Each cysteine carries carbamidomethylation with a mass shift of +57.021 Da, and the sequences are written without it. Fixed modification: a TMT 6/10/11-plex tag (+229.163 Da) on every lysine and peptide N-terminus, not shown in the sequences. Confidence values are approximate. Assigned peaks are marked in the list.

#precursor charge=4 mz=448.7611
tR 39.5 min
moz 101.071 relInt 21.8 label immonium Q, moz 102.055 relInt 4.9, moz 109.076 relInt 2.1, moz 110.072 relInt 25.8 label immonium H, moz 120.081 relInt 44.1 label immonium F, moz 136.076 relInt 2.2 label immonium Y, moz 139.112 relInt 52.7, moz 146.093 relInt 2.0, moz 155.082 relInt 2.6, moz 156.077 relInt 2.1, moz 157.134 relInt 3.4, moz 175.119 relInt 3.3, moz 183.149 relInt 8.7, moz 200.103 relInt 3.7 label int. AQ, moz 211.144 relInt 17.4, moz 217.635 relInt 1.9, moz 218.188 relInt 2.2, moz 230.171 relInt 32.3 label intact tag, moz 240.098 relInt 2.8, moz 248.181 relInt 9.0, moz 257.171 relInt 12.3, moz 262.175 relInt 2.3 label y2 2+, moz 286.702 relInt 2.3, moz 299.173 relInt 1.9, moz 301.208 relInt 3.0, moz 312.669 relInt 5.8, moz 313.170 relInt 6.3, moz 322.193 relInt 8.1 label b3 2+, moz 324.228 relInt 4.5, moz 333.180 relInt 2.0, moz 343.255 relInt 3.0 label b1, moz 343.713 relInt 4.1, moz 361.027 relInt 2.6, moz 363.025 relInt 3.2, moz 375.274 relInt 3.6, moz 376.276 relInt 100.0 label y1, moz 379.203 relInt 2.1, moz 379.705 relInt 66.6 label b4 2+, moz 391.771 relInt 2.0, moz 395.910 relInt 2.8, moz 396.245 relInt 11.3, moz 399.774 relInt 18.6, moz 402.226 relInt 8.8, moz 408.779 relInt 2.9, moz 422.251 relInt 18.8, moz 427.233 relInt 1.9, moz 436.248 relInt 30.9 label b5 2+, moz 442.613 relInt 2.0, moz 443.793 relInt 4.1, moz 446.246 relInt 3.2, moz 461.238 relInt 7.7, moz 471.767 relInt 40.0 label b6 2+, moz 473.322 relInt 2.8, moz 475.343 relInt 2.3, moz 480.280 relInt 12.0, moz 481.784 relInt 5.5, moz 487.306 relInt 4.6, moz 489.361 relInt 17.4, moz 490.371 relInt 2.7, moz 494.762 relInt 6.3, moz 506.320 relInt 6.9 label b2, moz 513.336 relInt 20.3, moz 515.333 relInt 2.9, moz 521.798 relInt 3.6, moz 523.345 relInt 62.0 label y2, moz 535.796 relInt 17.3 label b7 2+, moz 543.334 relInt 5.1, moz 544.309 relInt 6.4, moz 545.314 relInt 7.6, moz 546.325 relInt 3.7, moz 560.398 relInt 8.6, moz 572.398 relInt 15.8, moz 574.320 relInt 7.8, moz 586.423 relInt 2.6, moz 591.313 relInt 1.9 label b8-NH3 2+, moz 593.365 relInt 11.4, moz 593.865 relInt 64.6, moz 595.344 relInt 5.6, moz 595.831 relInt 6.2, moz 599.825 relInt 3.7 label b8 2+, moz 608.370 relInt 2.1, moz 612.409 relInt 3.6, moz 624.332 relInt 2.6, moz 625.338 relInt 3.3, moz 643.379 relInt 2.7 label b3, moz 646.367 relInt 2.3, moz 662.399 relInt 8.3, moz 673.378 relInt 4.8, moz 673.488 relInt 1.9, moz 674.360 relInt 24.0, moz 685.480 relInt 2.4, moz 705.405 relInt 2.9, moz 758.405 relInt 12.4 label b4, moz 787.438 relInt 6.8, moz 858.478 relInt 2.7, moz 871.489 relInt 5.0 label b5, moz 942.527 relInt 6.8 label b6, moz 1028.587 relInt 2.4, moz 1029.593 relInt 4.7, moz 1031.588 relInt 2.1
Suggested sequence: LYHDIAQQAFK, probability 99%
PTMs: only the fixed ones
Error: +3.8 ppm
Bonds covered: 10 of 10
Source protein: Eukaryotic translation initiation factor 3 subunit A (Eif3a, Q1JU68)
Residues: 173-183
Taxon: Rattus norvegicus
Neutral mass: 1791.015 Da

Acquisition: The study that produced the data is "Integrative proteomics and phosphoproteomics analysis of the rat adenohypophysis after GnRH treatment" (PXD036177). The sample originates from Rattus norvegicus. Conditions of this sample: material: adenohypophysis; multiplexed conditions: negative control and GnRH (gonadorelin) treated. The proteins had been digested by trypsin. Instrument: Q Exactive HF, HCD.